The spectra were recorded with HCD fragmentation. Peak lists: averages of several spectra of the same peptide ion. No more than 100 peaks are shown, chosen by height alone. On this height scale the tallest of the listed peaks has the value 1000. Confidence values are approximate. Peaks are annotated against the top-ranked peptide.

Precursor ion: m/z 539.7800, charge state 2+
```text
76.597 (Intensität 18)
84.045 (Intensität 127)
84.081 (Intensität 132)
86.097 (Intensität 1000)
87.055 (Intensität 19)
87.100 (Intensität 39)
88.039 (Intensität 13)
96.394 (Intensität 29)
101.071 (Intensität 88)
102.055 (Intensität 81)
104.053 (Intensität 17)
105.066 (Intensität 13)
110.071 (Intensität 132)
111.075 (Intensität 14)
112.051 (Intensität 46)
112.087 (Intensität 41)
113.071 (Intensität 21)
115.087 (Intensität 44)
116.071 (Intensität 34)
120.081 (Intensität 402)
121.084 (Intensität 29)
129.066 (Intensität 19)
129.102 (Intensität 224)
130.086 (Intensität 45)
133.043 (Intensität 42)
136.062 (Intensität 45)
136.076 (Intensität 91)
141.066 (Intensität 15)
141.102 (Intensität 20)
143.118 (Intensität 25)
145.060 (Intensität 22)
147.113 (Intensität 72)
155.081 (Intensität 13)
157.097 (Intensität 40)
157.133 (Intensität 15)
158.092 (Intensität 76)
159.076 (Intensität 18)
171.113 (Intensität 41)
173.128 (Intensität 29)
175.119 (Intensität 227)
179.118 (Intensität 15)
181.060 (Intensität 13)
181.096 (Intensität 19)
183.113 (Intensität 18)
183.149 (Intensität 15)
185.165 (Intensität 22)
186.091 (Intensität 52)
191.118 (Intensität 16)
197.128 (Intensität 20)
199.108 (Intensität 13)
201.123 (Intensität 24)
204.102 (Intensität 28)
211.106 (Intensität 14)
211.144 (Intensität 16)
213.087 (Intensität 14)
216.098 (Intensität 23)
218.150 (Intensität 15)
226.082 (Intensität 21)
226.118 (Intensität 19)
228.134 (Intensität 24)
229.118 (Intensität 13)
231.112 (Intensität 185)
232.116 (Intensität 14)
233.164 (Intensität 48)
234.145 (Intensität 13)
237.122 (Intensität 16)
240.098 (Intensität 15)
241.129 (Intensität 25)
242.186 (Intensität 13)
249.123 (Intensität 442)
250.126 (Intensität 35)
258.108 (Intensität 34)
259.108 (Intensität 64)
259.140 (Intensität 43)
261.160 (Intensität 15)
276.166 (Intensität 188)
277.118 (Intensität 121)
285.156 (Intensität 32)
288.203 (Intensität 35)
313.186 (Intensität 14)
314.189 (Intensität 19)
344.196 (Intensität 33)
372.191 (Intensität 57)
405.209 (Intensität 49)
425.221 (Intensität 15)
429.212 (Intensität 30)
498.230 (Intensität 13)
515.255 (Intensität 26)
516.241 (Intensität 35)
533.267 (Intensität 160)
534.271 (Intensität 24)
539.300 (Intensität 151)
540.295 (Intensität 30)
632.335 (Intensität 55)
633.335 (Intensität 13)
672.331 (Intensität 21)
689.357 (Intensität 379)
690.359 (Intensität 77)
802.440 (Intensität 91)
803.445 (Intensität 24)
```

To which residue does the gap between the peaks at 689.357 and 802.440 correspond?
Between the peaks lies a gap of 113.083, matching leucine or isoleucine (L/I), for which the residue mass is 113.084.

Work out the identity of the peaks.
[(84.045, "imm E-H2O"), (86.097, "imm L/I"), (87.100, "imm L/I 13C"), (101.071, "imm Q"), (102.055, "a1"), (112.087, "imm R-NH3"), (120.081, "imm F"), (121.084, "imm F 13C"), (129.102, "internal GV-CO"), (143.118, "internal IG-CO"), (157.097, "internal GV"), (158.092, "y1-NH3"), (171.113, "internal IG"), (175.119, "y1"), (228.134, "internal VQ"), (233.164, "internal FI-CO"), (240.098, "internal QE-H2O"), (249.123, "a2"), (250.126, "a2 13C"), (258.108, "internal QE"), (259.108, "b2-H2O"), (259.140, "y2-NH3"), (261.160, "internal FI"), (276.166, "y2"), (277.118, "b2"), (285.156, "internal GVQ"), (372.191, "b3-H2O"), (405.209, "y3"), (429.212, "b4-H2O"), (515.255, "y4-H2O"), (516.241, "y4-NH3"), (533.267, "y4"), (534.271, "y4 13C"), (632.335, "y5"), (633.335, "y5 13C"), (672.331, "y6-NH3"), (689.357, "y6"), (690.359, "y6 13C"), (802.440, "y7"), (803.445, "y7 13C")]

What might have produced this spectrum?
EFIGVQETR
Match confidence: almost certain